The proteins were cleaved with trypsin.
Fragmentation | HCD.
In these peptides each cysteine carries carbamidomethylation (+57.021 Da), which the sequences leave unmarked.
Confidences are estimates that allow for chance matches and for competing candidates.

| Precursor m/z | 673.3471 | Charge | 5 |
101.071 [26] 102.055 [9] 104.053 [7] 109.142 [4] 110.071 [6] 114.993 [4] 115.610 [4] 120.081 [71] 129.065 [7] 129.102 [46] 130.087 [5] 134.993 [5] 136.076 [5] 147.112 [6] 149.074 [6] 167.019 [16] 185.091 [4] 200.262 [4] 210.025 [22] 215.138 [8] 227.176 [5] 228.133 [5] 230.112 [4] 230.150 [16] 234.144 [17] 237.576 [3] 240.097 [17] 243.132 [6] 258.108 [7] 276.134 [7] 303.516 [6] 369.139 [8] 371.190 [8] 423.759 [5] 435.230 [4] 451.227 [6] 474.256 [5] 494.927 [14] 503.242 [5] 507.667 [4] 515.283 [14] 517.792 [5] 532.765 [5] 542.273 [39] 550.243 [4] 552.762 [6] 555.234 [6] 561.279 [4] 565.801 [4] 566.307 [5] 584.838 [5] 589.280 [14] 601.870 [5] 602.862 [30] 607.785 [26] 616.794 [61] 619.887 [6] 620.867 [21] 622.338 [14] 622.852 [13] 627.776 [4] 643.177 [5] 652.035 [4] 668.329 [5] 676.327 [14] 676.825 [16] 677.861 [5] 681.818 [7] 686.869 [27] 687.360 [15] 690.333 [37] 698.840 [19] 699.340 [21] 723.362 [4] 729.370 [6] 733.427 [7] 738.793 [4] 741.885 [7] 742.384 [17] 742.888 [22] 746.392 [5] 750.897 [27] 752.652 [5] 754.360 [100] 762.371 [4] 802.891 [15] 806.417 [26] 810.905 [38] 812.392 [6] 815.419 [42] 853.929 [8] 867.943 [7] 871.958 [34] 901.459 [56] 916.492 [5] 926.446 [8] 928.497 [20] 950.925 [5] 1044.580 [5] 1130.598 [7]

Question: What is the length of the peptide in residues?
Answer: Residues: 28.

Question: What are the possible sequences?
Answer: MQLEHHQLSQFQLLEQEITKPVENDISK 0.99

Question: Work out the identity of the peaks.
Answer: 101.07 is imm. Q; 102.06 is imm. E; 104.05 is imm. M; 110.07 is imm. H; 120.08 is imm. F; 129.10 is y1-H2O; 130.09 is y1-NH3; 147.11 is y1; 215.14 is IT internal; 227.18 is LL internal; 230.11 is EQ-CO internal; 230.15 is TK internal; 234.14 is y2; 240.10 is EQ-H2O internal; 243.13 is LE internal; 258.11 is EQ internal; 276.13 is QF internal; 371.19 is QLE internal; 451.23 is y8^2; 503.24 is b12^3; 515.28 is y9^2; 552.76 is b9^2; 565.80 is y10^2; 566.31 is y10^2 M+1; 607.79 is b10-H2O^2; 616.79 is b10^2; 622.34 is y11^2; 677.86 is y12-H2O^2; 681.82 is b11-NH3^2; 686.87 is y12^2; 690.33 is b11^2; 741.89 is y13-H2O^2; 742.38 is y13-NH3^2; 742.89 is y13-NH3^2 M+1; 750.90 is y13^2; 754.36 is b12^2; 806.42 is y14-H2O^2; 810.91 is b13^2; 815.42 is y14^2; 871.96 is y15^2; 901.46 is y8; 928.50 is y16^2; 1130.60 is y10

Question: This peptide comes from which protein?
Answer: Enhancer of filamentation 1 (NEDD9, Q14511), residues 659 to 686.

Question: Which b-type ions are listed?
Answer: b9, b10, b11, b12 and b13.

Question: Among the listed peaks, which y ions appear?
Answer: y1, y2, y8, y9, y10, y11, y12, y13, y14, y15 and y16.

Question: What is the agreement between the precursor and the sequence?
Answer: Error +0.4 ppm vs. calculated m/z 673.3468.